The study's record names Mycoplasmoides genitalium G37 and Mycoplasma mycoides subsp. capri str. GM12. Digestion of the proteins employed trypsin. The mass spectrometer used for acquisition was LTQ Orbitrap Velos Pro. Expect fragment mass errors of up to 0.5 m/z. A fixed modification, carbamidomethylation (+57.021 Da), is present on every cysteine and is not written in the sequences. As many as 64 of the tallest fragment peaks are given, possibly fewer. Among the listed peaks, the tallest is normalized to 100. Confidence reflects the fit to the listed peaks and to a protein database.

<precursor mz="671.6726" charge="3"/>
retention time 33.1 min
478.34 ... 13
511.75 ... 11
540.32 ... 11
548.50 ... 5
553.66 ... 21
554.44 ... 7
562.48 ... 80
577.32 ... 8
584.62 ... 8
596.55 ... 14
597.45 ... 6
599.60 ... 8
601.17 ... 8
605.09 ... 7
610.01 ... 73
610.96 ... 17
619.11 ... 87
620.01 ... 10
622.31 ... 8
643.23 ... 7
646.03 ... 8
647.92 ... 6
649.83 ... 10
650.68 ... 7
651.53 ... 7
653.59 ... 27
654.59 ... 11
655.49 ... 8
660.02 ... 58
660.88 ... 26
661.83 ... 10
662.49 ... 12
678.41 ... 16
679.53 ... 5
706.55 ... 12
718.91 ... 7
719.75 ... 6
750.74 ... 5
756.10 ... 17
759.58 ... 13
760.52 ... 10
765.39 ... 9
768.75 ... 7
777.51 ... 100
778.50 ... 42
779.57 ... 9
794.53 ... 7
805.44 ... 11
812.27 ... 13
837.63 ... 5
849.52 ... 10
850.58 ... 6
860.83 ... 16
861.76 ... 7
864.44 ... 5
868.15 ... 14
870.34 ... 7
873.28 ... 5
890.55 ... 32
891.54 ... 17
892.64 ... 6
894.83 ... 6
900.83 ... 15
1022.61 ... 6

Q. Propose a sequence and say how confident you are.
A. AHIHSTFNNTIVTVSDEK
Probability: 99%

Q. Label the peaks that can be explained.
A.
- y4, 478.34
- y5 +V, 577.32
- y6 +T, 678.41
- y7 +V, 777.51
- y8 +I, 890.55
- b7, 794.53
- b9 +NN, 1022.61
- b9++, 511.75
- b10++ +T, 562.48
- b11++ +I, 619.11
- b13++ +VT, 718.91
- b15++ +VS, 812.27
- y10++ or b10-H2O++, 553.66
- b11-H2O++ or y11++, 610.01
- b14-H2O++ or y7-H2O, 759.58
- y6 isotope, 679.53
- y7 isotope, 778.50
- y8 isotope, 891.54

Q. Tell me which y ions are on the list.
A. y4, y5, y6, y7 and y8.

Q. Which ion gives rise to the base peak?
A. The signal at m/z 777.51 is annotated y7: the last 7 residues (VTVSDEK), charge 1+.